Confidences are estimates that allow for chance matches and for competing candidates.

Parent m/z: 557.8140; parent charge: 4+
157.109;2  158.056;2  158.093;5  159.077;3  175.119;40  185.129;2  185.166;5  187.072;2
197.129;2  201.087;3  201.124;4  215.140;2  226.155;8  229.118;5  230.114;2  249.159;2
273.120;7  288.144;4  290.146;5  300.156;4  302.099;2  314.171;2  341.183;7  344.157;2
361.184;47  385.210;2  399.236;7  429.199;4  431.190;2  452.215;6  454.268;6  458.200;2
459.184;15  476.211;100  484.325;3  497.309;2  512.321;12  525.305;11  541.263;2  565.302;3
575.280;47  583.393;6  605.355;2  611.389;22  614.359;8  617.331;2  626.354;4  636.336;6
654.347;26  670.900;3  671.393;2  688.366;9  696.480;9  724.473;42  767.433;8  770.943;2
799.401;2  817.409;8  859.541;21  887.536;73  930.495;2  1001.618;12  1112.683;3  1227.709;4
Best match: RIEIVLYPKDLAEIVN(+0.98)ADR 99%
Elemental formula: C100H166N26O31; Theoretical neutral mass: 2227.2212 Da; Explained intensity: 90%; Cleavages seen: 15 of 18; Stretches of unproven order: R1-E3, P8-K9
Ions assigned:
y1 +R	175.119
y2 +D	290.146
y3 +A	361.184
y4 +N(+0.98)	476.211
y5 +V	575.280
y5²⁺	288.144
y6 +I	688.366
y7 +E	817.409
b3 +RIE	399.236
b4 +I	512.321
b5 +V	611.389
b6 +L	724.473
b7 +Y	887.536
b9 +PK	1112.683
b10 +D	1227.709
b10²⁺	614.359
b11²⁺ +L	670.900
b13²⁺ +AE	770.943
y1-H2O	157.109
y1-NH3	158.093
y2-NH3	273.120
y3-NH3	344.157
y4-H2O	458.200
y4-NH3	459.184
y7-H2O	799.401
b10-H2O²⁺	605.355
a4	484.325
a5	583.393
a6	696.480
a7	859.541
internal N(+0.98)A-CO	159.077
internal LA	185.129
internal N(+0.98)A	187.072
internal AE	201.087
internal DL-CO	201.124
internal PK	226.155
internal DL	229.118
internal DLA	300.156
internal N(+0.98)AD	302.099
internal LAE	314.171
internal PKD	341.183
internal DLAE	429.199
internal PKDL	454.268
internal PKDLA	525.305
internal PKDLAE	654.347

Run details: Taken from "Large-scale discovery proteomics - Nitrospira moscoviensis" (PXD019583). Organism: Nitrospira moscoviensis. Conditions of this sample: strain: M-1; genome: NZ_CP011801.1; material: cells; medium: NOB mineral salts medium with nitrite; setting: membrane bioreactor, steady state; extract: membrane protein fraction (DDM solubilised). Digestion of the proteins employed trypsin. Spectrometer: Q Exactive.